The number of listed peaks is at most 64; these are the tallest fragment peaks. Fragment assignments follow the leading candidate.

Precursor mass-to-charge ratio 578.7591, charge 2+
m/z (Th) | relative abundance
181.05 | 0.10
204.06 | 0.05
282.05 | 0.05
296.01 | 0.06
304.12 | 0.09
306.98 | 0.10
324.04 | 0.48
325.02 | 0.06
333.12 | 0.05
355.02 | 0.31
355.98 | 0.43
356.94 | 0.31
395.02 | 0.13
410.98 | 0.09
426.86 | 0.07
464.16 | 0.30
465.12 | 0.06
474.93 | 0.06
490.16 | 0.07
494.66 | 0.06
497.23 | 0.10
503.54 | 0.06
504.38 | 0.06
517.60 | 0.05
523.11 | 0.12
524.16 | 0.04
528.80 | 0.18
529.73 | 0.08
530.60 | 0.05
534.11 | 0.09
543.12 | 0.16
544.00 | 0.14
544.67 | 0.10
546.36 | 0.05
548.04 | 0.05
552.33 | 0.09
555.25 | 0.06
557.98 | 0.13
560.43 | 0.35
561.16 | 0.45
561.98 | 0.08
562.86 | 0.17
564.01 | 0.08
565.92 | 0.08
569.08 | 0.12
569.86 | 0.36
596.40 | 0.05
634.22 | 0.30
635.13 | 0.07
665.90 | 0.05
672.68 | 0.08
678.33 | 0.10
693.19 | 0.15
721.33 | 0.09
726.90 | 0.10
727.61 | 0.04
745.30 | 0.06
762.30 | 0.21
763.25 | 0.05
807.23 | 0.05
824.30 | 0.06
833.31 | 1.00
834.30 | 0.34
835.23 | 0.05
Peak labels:
y2: 204.06
y3: 333.12
y4: 464.16
y6: 634.22
y7: 762.30
y8: 833.31
y9^2: 497.23
b2: 324.04
b3: 395.02
b4: 523.11
b6: 693.19
b7: 824.30
y7-17: 745.30
b7-17: 807.23
a2: 296.01
precursor-18^2: 569.86
y4 iso1: 465.12
b4 iso1: 524.16
y6 iso1: 635.13
y7 iso1: 763.25
y8 iso1: 834.30
Match: YC[Carbamidomethyl]AQGIMEGK
Confidence in the match: 99%
Other contenders: nothing close
PTMs: carbamidomethylation on C2; Elemental formula: C48H77N13O16S2; Theoretical neutral mass: 1155.5053 Da; Precursor mass error: -1.4 ppm; Backbone bonds with an ion: 7 of 9; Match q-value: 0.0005; Observed mass: 1155.504 Da; Order taken from the database: G5-I6, G9-K10

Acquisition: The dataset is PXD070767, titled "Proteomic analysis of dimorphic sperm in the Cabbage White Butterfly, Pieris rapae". The analysed material came from Pieris rapae rapae. The study characterizes the sperm proteome of the Cabbage White butterfly, comparing fertilizing eupyrene sperm with anucleate apyrene sperm. Sperm morphs were separated by panning from wild-caught adult males, pooled three males per biological replicate (six per morph), and analyzed label-free with technical replicates. The sample: health: wild-caught adult male. Enzyme used for proteolysis: trypsin. The peptide ions were fragmented by CID; the mass spectrometer was Orbitrap Fusion Lumos. The fragment scans are low resolution (about ±0.5 m/z).